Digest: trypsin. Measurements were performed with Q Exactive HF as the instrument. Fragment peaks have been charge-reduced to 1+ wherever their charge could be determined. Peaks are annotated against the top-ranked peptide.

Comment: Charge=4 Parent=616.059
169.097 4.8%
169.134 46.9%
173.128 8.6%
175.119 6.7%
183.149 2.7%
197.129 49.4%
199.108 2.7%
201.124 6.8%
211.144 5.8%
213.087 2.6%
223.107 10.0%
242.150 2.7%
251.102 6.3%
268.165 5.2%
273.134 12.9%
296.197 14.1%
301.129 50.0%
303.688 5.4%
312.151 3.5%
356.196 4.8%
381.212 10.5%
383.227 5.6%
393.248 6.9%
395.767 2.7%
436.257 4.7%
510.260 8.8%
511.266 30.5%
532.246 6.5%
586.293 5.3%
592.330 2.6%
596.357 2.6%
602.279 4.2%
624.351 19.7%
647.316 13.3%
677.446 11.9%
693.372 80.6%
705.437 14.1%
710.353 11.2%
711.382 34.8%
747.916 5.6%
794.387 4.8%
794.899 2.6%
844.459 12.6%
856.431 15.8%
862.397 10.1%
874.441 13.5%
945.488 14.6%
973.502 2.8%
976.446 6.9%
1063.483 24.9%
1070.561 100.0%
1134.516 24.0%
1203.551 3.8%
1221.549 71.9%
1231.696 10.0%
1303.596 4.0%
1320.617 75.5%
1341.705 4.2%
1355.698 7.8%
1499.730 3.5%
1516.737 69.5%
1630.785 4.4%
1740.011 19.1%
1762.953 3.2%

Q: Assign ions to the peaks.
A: 693.372 b6-H2O; 1320.617 y12; 1221.549 y11; 1516.737 y14; 301.129 b2; 197.129 int(PV); 169.134 int(PV-CO); 711.382 b6; 511.266 b4; 1063.483 y9; 1134.516 y10; 624.351 b5; 856.431 b7-H2O; 945.488 b8; 296.197 int(PVV); 874.441 b7; 647.316 y5; 273.134 a2; 710.353 y13++; 381.212 y3; 862.397 y7; 223.107 int(SY-CO); 510.260 y4; 173.128 int(IS-CO); 976.446 y8; 201.124 int(IS); 532.246 y9++; 251.102 int(SY); 211.144 int(PL); 383.227 int(PVVS); 268.165 int(APV); 794.387 y15++; 169.097 int(AP); 356.196 b6++; 602.279 y11-H2O++; 1303.596 y12-NH3; 1203.551 y11-H2O; 1499.730 y14-NH3; 183.149 int(PL-CO); 596.357 a5

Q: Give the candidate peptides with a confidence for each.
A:
1. HYPLISYAPVVSASNSQHESFK [0.99]

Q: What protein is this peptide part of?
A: Tubulin alpha chain (BJF96_g7765, A0A2J8CQZ0), residues 267 to 288.